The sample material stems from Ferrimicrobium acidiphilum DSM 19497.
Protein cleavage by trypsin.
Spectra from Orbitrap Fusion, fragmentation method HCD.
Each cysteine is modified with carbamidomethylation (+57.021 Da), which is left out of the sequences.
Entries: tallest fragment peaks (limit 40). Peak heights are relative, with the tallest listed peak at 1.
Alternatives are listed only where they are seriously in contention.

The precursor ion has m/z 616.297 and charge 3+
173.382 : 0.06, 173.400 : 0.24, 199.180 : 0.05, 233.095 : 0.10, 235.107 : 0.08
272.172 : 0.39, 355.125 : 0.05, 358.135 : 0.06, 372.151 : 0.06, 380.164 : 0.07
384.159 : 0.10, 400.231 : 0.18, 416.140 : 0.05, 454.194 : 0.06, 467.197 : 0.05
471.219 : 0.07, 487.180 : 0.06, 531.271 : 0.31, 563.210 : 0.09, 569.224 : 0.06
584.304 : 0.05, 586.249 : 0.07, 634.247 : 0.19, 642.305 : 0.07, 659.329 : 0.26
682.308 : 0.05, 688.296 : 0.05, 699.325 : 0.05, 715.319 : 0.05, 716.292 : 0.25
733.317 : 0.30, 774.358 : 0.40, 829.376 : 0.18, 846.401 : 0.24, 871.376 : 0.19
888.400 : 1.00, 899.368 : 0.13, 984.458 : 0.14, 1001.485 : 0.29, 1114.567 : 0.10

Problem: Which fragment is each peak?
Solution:
* 888.400 = y7
* 774.358 = y6
* 272.172 = y2
* 531.271 = y4
* 733.317 = b7
* 1001.485 = y8
* 659.329 = y5
* 716.292 = b7-NH3
* 846.401 = b8
* 634.247 = b6
* 871.376 = y7-NH3
* 400.231 = y3
* 829.376 = b8-NH3
* 984.458 = y8-NH3
* 1114.567 = y9
* 563.210 = b5
* 235.107 = a2
* 642.305 = y5-NH3
* 471.219 = internal INDQ
* 372.151 = internal DNAA
* 358.135 = internal NDQ
* 416.140 = internal DDNA

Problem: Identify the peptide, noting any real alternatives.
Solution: FDDNAAVLINDQMQPR
Reliability: 0.99

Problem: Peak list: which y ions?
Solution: y2, y3, y4, y5, y6, y7, y8 and y9.

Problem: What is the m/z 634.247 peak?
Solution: m/z 634.247 represents b6, namely the first 6 residues (FDDNAA), charge 1+.

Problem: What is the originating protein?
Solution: Large ribosomal subunit protein uL14 (rplN, A0A0D8FYR2), residues 79 to 94.